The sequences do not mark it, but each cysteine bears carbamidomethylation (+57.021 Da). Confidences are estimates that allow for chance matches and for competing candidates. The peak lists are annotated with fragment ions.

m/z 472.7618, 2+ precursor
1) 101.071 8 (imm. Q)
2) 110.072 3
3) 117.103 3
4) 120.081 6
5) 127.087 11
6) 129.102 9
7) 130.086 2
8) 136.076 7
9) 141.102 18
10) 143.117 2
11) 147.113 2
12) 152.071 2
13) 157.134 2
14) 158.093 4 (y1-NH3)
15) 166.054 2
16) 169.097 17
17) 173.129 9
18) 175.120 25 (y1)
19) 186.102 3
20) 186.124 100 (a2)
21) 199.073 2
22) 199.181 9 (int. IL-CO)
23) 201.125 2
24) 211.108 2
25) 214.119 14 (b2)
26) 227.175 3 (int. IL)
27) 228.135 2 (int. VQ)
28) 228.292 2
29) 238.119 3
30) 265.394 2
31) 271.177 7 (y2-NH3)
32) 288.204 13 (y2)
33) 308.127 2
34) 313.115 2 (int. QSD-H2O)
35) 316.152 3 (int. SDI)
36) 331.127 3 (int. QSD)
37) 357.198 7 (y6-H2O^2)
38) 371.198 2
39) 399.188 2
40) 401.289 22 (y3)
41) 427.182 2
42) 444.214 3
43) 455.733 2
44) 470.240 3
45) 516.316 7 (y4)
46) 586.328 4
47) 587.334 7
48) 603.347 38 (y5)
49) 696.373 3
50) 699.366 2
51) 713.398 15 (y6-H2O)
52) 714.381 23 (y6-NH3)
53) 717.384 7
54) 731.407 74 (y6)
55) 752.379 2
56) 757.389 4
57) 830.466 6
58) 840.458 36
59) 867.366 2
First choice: NVQSDILR
Conf.: secure
PTMs: none
Calculated mass: 943.5087 Da
Precursor error: +0.4 ppm
Explained intensity: 66%
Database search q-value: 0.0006
From protein: Peptidase S1 domain-containing protein (A0A8R2AHA7)
Protein positions: 319-326
Protein's organism: Bombyx mori
Residues the ladder does not order: N1-V2

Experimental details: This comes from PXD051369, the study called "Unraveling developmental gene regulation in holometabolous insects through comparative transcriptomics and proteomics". This sample is of Bombyx mori origin. Recorded for this sample: material: whole animal; time: pupa, day 3 post-pupation; stage: pupa. Proteins were digested with trypsin. The instrument was Orbitrap Exploris 480, and the fragmentation method was HCD.